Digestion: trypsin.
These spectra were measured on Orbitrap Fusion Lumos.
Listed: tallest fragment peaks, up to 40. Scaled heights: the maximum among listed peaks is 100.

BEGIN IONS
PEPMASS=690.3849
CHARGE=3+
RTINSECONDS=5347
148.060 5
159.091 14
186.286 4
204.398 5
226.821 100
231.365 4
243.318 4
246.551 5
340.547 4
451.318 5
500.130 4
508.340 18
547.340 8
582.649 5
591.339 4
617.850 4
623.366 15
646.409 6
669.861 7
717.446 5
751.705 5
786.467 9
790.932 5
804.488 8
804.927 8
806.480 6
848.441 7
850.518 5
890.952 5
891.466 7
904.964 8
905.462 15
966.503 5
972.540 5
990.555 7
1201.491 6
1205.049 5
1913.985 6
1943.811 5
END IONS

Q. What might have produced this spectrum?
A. (tmtpro)-LEVASWLEDVDGK(tmtpro) [0.99]

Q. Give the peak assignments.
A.
ion	m/z
immonium W	159.091
y1	451.318
y2	508.340
b2	547.340
y3	623.366
b3	646.409
b4	717.446
b5-H2O	786.467
y6	966.503
b6-H2O	972.540
b6	990.555

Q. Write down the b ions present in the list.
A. b2, b3, b4 and b6.